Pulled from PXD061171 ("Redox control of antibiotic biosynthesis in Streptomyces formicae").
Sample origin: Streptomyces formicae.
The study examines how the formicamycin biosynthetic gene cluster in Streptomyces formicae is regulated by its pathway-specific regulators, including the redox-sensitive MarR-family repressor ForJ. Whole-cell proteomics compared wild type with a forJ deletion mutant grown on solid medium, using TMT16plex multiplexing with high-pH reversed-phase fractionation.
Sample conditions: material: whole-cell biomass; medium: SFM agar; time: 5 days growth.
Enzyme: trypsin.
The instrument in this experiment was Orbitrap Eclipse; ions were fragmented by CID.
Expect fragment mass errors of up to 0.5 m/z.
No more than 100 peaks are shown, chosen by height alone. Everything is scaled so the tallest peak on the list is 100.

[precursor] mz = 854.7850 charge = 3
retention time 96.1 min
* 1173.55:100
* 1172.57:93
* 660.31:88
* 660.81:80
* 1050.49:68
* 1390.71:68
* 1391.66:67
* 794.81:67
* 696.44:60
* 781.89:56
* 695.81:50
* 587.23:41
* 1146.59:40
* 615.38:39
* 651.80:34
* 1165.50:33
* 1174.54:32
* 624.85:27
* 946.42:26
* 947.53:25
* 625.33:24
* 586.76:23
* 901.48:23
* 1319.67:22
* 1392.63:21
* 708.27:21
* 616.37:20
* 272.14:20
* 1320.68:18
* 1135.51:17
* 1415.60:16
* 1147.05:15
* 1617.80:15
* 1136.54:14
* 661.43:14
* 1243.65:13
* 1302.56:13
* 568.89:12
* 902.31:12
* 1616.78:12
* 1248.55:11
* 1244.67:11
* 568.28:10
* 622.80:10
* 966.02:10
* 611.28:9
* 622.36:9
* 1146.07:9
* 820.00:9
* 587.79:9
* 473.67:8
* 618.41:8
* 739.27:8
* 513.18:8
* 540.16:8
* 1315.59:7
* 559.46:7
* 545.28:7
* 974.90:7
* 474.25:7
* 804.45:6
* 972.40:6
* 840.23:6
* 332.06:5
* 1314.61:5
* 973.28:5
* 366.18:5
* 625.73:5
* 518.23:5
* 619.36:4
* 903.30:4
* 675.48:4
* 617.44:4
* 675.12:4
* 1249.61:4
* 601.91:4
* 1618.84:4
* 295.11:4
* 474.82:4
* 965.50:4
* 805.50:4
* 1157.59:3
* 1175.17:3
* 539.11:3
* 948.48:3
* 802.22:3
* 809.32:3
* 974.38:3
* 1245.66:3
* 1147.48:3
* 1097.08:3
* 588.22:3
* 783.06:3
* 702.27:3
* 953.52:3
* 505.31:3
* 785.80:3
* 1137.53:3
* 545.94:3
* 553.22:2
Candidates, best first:
1. [+304.2071]-SLIGETDDIAAPEPSFPFVPR (99%)
Molecular formula: C111[13C]7H181N25[15N]2O36
Error: -0.2 ppm
Explained intensity: 42%
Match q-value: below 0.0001
Source protein: Putative DNA-binding protein (KY5_5984c, A0A291QHC9)
Location: 184-204
Organism: Streptomyces formicae
Precursor neutral mass: 2561.333 Da
Residues the ladder does not order: S1-L2, T6-D8, P12-E13, P14-F16, F18-V19, P20-R21
Fragment ions: 1172.57 = y10, 660.31 = b10²⁺, 1390.71 = b11, 1391.66 = b11+i, 695.81 = b11²⁺, 587.23 = y10²⁺, 615.38 = y5, 624.85 = b9²⁺, 946.42 = y8, 1319.67 = b10, 616.37 = y5+i, 272.14 = y2, 1320.68 = b10+i, 1135.51 = b8, 1136.54 = b8+i, 1243.65 = y11, 1616.78 = b13, 1248.55 = b9, 1244.67 = y11+i, 568.28 = b8²⁺, 622.80 = y11²⁺, 1146.07 = b19²⁺, 473.67 = y8²⁺, 618.41 = b3, 804.45 = b5, 1314.61 = y12, 518.23 = y4, 675.48 = b4, 1249.61 = b9+i, 965.50 = b16-H2O²⁺, 805.50 = b5+i, 505.31 = b2